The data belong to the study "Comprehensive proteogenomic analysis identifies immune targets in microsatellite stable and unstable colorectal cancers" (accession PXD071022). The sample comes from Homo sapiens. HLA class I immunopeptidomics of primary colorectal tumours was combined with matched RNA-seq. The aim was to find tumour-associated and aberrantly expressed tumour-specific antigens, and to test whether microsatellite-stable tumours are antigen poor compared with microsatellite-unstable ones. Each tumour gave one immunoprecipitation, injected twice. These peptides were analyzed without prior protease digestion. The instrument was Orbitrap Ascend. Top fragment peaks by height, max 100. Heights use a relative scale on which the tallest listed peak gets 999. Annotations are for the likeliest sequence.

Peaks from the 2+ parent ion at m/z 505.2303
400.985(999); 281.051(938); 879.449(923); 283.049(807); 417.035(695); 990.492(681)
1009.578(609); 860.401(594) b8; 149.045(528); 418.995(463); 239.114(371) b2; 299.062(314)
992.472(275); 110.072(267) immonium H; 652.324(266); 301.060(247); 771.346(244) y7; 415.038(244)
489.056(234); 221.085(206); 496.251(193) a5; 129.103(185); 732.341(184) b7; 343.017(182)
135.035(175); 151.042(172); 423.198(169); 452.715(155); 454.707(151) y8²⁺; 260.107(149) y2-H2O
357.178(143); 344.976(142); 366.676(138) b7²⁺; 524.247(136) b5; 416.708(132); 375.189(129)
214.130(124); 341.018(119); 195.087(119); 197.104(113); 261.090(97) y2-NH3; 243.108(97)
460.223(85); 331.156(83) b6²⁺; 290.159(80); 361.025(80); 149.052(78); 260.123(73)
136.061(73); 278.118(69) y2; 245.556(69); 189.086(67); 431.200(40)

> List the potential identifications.
THDAVHAQM
Probability: 99%
Close rivals: none in contention

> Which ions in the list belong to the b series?
b2, b5, b6, b7 and b8.